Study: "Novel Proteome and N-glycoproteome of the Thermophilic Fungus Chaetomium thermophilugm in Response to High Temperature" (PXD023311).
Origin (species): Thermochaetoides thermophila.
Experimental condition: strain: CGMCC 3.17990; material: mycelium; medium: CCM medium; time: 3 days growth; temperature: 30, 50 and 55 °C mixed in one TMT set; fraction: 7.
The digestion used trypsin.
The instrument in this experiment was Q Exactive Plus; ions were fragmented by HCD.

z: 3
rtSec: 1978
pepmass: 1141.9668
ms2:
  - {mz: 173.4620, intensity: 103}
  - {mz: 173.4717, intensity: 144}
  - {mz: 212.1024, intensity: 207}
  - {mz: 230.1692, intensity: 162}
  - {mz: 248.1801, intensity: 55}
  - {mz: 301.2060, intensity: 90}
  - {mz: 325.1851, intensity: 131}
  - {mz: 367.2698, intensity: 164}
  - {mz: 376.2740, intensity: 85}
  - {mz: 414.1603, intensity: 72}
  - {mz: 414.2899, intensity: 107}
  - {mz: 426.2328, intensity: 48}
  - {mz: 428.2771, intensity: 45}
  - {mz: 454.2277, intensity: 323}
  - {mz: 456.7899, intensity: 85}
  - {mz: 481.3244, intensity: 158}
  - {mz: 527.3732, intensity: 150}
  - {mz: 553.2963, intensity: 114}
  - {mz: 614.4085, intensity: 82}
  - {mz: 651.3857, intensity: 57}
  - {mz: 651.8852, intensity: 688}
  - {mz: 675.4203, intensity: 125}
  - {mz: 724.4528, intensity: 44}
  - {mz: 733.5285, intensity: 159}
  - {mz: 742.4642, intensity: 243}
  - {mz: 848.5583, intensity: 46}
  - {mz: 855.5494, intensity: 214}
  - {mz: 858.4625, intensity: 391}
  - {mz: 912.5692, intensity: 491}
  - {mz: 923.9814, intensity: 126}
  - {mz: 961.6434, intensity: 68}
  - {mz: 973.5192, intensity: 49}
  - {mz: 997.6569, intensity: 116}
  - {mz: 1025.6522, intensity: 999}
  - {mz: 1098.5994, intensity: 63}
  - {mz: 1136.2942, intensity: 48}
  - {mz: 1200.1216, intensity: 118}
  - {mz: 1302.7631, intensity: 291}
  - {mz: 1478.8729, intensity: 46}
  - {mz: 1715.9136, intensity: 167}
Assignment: (+229.16)-ALLSQLGLPNLEVMPSNDPEDIDK(+229.16)K(+229.16) (confidence 99%)
Modified residues: a TMT 6/10/11-plex tag on the N-terminus, a TMT 6/10/11-plex tag on K24 and a TMT 6/10/11-plex tag on K25; Formula: C143[13C]12H258N33[15N]3O47S; Precursor mass error: -4.5 ppm; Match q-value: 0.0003; From protein: threonine--tRNA ligase (CTHT_0060580, G0SF27); Stretches of unproven order: P9-E12, P15-D18, P19-D21
Peak identities: int PN 212.1024, intact tag 230.1692, b1 301.2060, int LPN 325.1851, y2^2 367.2698, y1 376.2740, int PSND 414.1603, b2 414.2899, int PNLE 454.2277, y4^2 481.3244, b3 527.3732, int PNLEV 553.2963, b4 614.4085, y7^2 651.8852, b5-H2O 724.4528, y2 733.5285, b5 742.4642, y3 848.5583, b6 855.5494, y11^2 858.4625, b7 912.5692, y12^2 923.9814, y4 961.6434, y13^2 973.5192, a8 997.6569, b8 1025.6522, precursor-NH3^3 1136.2942, y17^2 1200.1216, y7 1302.7631, b12 1478.8729, y11 1715.9136